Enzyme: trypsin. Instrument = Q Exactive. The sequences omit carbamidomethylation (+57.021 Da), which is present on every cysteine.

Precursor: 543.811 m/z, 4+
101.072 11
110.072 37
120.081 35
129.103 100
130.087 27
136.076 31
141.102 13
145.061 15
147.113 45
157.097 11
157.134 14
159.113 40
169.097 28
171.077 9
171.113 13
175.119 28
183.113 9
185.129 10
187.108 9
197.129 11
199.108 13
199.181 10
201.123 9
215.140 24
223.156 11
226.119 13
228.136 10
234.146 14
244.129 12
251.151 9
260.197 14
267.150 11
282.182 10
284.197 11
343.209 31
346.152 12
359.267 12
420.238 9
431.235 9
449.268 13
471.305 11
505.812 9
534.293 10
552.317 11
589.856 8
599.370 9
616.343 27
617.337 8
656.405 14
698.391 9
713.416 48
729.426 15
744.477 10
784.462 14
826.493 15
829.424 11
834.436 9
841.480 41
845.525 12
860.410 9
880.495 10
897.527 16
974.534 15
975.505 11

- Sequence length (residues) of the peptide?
  Residues: 21.

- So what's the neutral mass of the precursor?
  The value is 2171.215 Da, the product of (m/z − 1.00728) and 4.

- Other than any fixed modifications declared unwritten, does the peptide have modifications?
  No reportable modification.

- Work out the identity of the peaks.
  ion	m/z
immonium Q	101.072
y1	175.119
y3	343.209
y8(2+)	449.268
y4	471.305
y9(2+)	505.812
b6	552.317
y11(2+)	589.856
y5	599.370
y6	713.416
y7	826.493
b9	880.495
y8	897.527

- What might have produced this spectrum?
  KPGPTAITNNPALAINQKPAR
Match confidence: 0.99

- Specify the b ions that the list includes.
  b6 and b9.

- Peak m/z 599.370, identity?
  For m/z 599.370, the assignment is y5: the last 5 residues (QKPAR), charge 1+.